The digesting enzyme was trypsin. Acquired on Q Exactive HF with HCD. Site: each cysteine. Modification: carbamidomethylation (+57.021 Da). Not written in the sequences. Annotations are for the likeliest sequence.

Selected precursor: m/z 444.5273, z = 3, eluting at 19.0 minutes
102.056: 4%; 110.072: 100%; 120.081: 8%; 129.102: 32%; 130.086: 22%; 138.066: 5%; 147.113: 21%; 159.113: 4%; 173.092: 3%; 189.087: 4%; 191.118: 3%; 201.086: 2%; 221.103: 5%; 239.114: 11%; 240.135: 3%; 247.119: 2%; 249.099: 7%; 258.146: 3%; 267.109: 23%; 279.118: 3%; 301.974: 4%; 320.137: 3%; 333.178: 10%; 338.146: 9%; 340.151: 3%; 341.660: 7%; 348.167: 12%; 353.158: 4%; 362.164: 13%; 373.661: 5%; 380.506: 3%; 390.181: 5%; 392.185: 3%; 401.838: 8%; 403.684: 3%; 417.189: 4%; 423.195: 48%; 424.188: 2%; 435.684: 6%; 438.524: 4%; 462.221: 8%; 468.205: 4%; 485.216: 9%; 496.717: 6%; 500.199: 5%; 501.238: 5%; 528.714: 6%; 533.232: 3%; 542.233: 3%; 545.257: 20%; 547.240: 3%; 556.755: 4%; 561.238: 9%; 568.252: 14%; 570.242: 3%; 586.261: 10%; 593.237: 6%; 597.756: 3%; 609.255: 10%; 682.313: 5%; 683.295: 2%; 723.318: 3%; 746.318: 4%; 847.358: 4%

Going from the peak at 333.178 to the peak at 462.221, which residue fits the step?
The gap comes to 129.043. The residue that fits is glutamate (E), residue mass 129.043.

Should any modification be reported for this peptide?
Yes. Mods: oxidation on M7.

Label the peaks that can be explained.
147.113 → y1 +K
333.178 → y3 +GE
462.221 → y4 +E
609.255 → y5 +M[Oxidation]
746.318 → y6 +H
373.661 → y6(2+)
847.358 → y7 +T
424.188 → y7(2+)
533.232 → y9(2+) +AF
597.756 → y10(2+) +E
267.109 → b2 +HE
338.146 → b3 +A
485.216 → b4 +F
586.261 → b5 +T
723.318 → b6 +H
362.164 → b6(2+)
435.684 → b7(2+) +M[Oxidation]
500.199 → b8(2+) +E
528.714 → b9(2+) +G
593.237 → b10(2+) +E
129.102 → y1-H2O
130.086 → y1-NH3
258.146 → y2-H2O
545.257 → y5-CH4SO
682.313 → y6-CH4SO
341.660 → y6-CH4SO(2+)
392.185 → y7-CH4SO(2+)
501.238 → y9-CH4SO(2+)
249.099 → b2-H2O
320.137 → b3-H2O
568.252 → b5-H2O
353.158 → b6-H2O(2+)
239.114 → a2
423.195 → precursor-CH4SO(3+)
438.524 → precursor-H2O(3+)
173.092 → internal EA-CO
201.086 → internal EA
102.056 → imm(E)
110.072 → imm(H)
120.081 → imm(F)

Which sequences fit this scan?
HEAFTHM[Oxidation]EGEK
Est. probability: 99%